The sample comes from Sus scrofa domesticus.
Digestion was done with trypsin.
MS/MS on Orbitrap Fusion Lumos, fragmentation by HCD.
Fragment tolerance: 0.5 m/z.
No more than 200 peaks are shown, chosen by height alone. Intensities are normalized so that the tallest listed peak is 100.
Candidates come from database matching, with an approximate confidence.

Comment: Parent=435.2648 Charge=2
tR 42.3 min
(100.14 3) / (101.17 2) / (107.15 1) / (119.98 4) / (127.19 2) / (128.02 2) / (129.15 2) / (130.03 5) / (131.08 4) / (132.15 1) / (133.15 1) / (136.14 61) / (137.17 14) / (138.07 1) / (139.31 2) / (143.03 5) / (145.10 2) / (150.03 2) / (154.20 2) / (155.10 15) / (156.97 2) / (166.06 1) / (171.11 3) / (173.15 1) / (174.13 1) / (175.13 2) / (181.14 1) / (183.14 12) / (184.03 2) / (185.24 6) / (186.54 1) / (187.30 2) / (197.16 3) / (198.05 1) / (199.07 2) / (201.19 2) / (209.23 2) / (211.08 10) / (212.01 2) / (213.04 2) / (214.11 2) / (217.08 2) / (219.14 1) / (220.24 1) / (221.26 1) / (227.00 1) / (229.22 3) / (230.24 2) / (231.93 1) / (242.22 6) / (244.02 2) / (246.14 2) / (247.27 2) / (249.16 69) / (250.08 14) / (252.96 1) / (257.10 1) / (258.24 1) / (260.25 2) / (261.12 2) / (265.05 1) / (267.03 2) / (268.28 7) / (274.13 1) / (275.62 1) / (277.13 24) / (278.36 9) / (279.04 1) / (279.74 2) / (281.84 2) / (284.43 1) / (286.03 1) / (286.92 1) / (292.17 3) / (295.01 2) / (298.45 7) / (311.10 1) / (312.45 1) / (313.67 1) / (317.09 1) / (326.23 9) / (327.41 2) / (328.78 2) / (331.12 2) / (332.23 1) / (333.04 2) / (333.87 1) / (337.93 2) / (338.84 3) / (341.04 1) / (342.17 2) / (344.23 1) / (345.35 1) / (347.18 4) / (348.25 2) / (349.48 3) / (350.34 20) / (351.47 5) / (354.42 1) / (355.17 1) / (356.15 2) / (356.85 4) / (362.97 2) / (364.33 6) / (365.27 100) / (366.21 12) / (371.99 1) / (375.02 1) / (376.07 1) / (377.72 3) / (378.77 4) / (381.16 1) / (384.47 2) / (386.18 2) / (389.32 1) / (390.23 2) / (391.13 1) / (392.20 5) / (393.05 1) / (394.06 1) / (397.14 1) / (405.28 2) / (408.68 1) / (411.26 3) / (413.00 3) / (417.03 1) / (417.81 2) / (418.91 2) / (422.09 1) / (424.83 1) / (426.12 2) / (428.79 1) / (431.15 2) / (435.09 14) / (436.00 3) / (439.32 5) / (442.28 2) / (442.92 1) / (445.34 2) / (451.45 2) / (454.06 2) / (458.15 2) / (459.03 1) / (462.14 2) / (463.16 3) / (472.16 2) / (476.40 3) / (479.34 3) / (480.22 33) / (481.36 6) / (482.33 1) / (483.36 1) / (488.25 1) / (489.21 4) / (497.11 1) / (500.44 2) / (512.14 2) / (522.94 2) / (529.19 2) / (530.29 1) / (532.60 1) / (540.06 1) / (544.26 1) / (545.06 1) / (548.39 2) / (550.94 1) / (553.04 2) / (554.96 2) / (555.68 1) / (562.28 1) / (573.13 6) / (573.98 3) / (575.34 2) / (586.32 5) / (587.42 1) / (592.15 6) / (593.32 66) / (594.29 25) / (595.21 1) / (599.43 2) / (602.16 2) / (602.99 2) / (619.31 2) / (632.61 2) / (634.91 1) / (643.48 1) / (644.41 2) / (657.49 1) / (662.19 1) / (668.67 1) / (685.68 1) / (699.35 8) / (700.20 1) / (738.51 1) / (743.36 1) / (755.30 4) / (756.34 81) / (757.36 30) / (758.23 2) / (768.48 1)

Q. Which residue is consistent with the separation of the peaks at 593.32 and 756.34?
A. Taking the difference yields 163.02, in agreement with tyrosine (Y), residue mass 163.06.

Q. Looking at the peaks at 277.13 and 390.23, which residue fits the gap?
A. Between the peaks lies a gap of 113.10, matching leucine or isoleucine (L/I), for which the residue mass is 113.08.

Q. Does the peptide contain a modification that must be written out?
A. Yes, record a heavy SILAC label on K7.

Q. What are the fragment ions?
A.
- 136.14: imm Y
- 155.10: y1
- 249.16: a2
- 268.28: y2
- 277.13: b2
- 347.18: y3-H2O
- 365.27: y3
- 366.21: y3 M+1
- 390.23: b3
- 480.22: y4
- 481.36: y4 M+1
- 575.34: y5-H2O
- 593.32: y5
- 594.29: y5 M+1
- 756.34: y6
- 757.36: y6 M+1

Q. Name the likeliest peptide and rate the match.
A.
- IYIDPLK[Label:13C(6)15N(2)]	firm, 99%

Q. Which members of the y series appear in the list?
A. y1, y2, y3, y4, y5 and y6.